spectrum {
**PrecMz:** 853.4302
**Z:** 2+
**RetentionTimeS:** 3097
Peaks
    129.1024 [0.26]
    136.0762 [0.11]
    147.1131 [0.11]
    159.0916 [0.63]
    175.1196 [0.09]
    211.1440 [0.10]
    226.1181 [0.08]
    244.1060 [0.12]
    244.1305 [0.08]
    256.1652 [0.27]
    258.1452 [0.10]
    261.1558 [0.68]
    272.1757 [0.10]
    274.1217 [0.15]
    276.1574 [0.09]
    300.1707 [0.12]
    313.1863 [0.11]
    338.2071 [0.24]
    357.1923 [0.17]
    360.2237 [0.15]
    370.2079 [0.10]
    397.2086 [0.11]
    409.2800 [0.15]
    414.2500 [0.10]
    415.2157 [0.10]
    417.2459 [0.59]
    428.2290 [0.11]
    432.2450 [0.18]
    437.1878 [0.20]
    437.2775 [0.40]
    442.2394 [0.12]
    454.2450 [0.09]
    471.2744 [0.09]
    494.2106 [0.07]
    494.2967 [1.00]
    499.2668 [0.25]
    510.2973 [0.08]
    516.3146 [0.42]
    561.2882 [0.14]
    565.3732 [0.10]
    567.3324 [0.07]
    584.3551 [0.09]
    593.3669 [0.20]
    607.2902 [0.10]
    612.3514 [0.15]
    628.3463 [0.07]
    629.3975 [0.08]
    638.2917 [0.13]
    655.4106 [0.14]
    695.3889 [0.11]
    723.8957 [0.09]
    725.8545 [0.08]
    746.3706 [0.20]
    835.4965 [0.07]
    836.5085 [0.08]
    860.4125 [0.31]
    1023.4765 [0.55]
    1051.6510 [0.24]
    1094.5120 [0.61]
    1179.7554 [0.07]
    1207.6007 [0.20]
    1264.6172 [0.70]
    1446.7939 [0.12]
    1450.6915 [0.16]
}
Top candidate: AALWGLAYNGQEGVEK, probability 99%
Modifications: none
Elemental formula: C77H116N20O24
Precursor error: -0.8 ppm
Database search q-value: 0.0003
Protein: (S)-2-hydroxy-acid oxidase (PSYICH_LOCUS1715, A0A9P0G381)
Protein's organism: Psylliodes chrysocephalus
Precursor neutral mass: 1704.846 Da
Order not shown by the fragments: A1-L3, G10-Q11, G13-V14
Ion assignments:
129.1024  y1-H2O
136.0762  immonium Y
147.1131  y1
159.0916  immonium W
256.1652  b3
258.1452  y2-H2O
276.1574  y2
357.1923  int LWG
415.2157  y4-NH3
428.2290  int ALWG
432.2450  y4
471.2744  a5
499.2668  b5
561.2882  y5
584.3551  a6
612.3514  b6
725.8545  y13²⁺
746.3706  y7
860.4125  y8
1023.4765  y9
1094.5120  y10
1207.6007  y11
1264.6172  y12
1450.6915  y13

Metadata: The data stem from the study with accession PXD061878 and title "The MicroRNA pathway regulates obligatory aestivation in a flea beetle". Biological source: Psylliodes chrysocephalus. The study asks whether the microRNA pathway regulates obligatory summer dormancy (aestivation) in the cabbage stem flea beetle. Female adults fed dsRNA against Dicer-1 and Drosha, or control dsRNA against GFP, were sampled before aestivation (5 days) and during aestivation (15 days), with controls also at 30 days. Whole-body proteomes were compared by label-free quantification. Recorded for this sample: material: whole body, adult females (pool of 4). Protein cleavage by trypsin. Spectra were acquired by HCD fragmentation; the instrument was Q Exactive.